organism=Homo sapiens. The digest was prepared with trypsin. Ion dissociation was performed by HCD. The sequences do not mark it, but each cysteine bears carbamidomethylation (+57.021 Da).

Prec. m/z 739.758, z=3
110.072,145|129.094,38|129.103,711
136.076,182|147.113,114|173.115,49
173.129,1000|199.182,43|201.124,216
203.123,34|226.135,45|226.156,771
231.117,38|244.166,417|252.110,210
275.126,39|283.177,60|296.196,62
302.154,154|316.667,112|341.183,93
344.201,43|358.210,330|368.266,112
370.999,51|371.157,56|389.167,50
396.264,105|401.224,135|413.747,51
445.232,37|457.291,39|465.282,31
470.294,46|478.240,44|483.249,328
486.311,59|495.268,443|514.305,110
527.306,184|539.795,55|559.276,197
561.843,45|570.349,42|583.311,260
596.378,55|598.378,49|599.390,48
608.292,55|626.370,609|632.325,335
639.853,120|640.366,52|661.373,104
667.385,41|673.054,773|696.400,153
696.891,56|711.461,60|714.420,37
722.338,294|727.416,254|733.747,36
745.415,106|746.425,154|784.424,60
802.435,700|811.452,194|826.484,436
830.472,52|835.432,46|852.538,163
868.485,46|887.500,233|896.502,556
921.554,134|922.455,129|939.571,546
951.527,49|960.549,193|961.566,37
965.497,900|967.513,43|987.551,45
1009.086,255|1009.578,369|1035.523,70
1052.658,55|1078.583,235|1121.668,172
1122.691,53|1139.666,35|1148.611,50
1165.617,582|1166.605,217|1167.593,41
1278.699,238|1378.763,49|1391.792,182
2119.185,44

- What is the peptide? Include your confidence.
  SLPKGIMVLLSIYGLHHNPK
Estimated confidence: secure

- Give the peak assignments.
  173.129 [a2], 965.497 [y8], 673.054 [y18+++], 226.156 [y2-H2O], 129.103 [y1-H2O], 802.435 [y7], 626.370 [PKGIMV internal], 1165.617 [y10], 896.502 [y16++], 939.571 [b9], 495.268 [y4], 826.484 [b8], 244.166 [y2], 632.325 [y5], 358.210 [y3], 483.249 [y8++], 583.311 [y10++], 1009.086 [y18++], 727.416 [b7], 1278.699 [y11], 1078.583 [y9], 887.500 [y16-H2O++], 201.124 [b2], 252.110 [HN internal], 811.452 [y14++], 960.549 [y17++], 527.306 [PKGIM internal], 136.076 [imm. Y], 1391.792 [y12], 1121.668 [b11-H2O], 302.154 [GIM internal], 696.400 [y12++], 110.072 [imm. H], 401.224 [GIMV internal], 921.554 [b9-H2O], 639.853 [y11++], 147.113 [y1], 316.667 [y5++], 745.415 [y6], 396.264 [LPKG internal], 341.183 [y3-NH3], 283.177 [PKG internal], 596.378 [b6], 1052.658 [b10], 539.795 [y9++], 413.747 [b8++], 389.167 [HHN internal], 470.294 [b9++], 987.551 [b18++], 478.240 [y4-NH3], 344.201 [IMV internal], 570.349 [b11++], 275.126 [HH internal], 231.117 [MV internal], 445.232 [GLHH internal], 733.747 [p-H2O+++], 203.123 [MV-CO internal], 465.282 [b5-H2O]